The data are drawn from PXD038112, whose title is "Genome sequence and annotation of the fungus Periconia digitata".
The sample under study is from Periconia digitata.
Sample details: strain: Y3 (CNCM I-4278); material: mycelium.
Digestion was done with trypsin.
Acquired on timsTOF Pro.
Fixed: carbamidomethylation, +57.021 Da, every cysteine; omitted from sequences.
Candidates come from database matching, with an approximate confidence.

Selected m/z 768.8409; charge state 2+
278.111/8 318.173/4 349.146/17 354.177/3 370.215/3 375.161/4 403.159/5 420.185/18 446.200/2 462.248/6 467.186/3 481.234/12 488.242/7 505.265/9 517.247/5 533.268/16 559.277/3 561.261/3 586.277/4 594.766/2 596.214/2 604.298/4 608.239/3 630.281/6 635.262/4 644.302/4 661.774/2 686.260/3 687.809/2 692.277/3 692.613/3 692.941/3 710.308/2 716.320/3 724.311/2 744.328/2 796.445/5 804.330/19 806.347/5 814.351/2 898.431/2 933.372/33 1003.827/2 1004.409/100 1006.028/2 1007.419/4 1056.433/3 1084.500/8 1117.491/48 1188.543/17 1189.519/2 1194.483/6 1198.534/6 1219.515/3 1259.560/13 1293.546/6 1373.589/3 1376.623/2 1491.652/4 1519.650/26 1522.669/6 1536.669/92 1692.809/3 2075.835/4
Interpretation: YNAAIAECYYNGK
P(correct): 99%
Modifications: only the fixed ones
Formula: C68H97N17O22S
Precursor mass error: -2.8 ppm
Protein's organism: Periconia digitata
Residues the ladder does not order: N11-K13
Marked peaks: 278.11 [b2], 318.17 [y3], 349.15 [b3], 403.16 [b4-NH3], 420.19 [b4], 467.19 [y7(2+)], 481.23 [y4], 533.27 [b5], 594.77 [y10(2+)], 604.30 [b6], 630.28 [y11(2+)], 644.30 [y5], 716.32 [b7-NH3], 804.33 [y6], 933.37 [y7], 1004.41 [y8], 1056.43 [b9], 1117.49 [y9], 1188.54 [y10], 1219.52 [b10], 1259.56 [y11], 1373.59 [y12], 1536.67 [p]